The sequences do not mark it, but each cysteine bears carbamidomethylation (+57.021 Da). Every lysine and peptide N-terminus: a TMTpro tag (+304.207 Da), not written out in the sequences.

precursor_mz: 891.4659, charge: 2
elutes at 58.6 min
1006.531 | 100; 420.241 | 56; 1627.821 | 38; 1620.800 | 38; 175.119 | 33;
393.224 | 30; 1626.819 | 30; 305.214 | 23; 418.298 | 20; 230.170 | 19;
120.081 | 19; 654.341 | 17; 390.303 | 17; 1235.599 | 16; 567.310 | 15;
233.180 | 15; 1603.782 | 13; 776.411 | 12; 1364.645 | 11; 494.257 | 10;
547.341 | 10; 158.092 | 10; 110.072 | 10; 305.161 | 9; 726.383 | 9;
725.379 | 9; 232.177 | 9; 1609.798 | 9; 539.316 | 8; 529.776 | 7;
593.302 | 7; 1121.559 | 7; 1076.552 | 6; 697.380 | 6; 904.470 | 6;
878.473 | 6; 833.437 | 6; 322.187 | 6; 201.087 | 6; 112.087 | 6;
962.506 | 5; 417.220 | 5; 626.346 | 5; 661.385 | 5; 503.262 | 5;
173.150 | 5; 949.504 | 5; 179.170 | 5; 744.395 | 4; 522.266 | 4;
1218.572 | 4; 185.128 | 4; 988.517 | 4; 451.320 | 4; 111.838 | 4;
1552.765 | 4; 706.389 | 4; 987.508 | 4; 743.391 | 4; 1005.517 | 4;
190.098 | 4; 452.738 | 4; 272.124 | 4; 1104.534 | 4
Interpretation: LENDGATALAEAFR (confidence 90%)
PTMs: only the fixed ones | Precursor mass error: -6.0 ppm | Intensity explained: 52% | Protein match: Ran GTPase-activating protein 1 (RANGAP1, P46060) | Species: Homo sapiens | Observed mass: 1780.917 Da | Order not fixed by the main ion series: none
Peaks accounted for:
m/z 1006.531: y10
m/z 175.119: y1
m/z 393.224: y3
m/z 305.214: whole tag
m/z 418.298: b1
m/z 120.081: imm. F
m/z 390.303: a1
m/z 1235.599: y12
m/z 776.411: b4
m/z 1364.645: y13
m/z 547.341: b2
m/z 158.092: y1-NH3
m/z 305.161: y2-NH3
m/z 593.302: y5
m/z 1121.559: y11
m/z 1076.552: b8
m/z 904.470: b6
m/z 878.473: y8
m/z 833.437: b5
m/z 322.187: y2
m/z 201.087: int. AE
m/z 112.087: imm. R-NH3
m/z 661.385: b3
m/z 949.504: y9
m/z 522.266: y4
m/z 1218.572: y12-NH3
m/z 185.128: int. AL
m/z 988.517: y10-H2O
m/z 706.389: y6
m/z 987.508: b7-H2O
m/z 1005.517: b7
m/z 272.124: int. AEA
m/z 1104.534: y11-NH3

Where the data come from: The sample is from Homo sapiens. HEK293 cells treated, heat-challenged (IMPRINTS-CETSA), soluble proteins digested, TMT16-labelled, pooled and fractionated offline; fractions analysed by LC-MS/MS on a Q Exactive. Sample details: strain: HEK293; material: cells; fraction: 8. Protein cleavage by trypsin. Instrument: Q Exactive; fragmentation: HCD.